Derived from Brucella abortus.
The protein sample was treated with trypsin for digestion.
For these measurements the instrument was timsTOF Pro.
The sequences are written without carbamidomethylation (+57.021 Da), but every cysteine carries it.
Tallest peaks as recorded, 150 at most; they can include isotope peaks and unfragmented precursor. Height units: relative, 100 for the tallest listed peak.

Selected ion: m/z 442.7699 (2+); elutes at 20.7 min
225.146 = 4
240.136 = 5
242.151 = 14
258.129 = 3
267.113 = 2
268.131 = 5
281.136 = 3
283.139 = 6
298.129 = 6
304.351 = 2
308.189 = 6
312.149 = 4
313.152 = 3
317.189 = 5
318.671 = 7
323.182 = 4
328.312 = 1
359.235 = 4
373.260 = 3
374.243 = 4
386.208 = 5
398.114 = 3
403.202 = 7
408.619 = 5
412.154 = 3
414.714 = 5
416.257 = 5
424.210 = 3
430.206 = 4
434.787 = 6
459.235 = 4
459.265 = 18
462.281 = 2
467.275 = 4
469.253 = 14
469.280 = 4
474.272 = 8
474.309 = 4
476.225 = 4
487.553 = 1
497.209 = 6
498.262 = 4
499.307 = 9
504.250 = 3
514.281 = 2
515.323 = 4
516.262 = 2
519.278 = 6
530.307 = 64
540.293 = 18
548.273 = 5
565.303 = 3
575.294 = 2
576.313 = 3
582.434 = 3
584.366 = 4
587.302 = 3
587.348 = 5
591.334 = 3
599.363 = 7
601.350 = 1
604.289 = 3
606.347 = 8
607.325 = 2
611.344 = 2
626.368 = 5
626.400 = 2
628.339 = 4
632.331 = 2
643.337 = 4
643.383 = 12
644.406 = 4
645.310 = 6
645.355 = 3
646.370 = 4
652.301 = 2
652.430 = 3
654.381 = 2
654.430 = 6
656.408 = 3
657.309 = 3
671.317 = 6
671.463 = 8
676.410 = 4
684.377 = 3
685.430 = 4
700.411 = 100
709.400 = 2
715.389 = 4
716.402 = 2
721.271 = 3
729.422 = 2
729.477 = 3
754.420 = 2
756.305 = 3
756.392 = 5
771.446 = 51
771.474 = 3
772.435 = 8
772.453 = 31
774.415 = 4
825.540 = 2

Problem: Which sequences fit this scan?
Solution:
1) IAGLAGQVR	very strong

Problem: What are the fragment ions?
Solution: y4 = 459.265 | y5 = 530.307 | y6 = 643.383 | y7 = 700.411 | y8 = 771.446 | b3 = 242.151 | b7 = 611.344 | y6-NH3 = 626.368 | y8-NH3 = 754.420 | y8 isotope = 772.453

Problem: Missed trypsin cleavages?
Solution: Zero missed sites.

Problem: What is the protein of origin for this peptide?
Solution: Polyphosphate kinase (ppk, Q57E01), residues 86 to 94.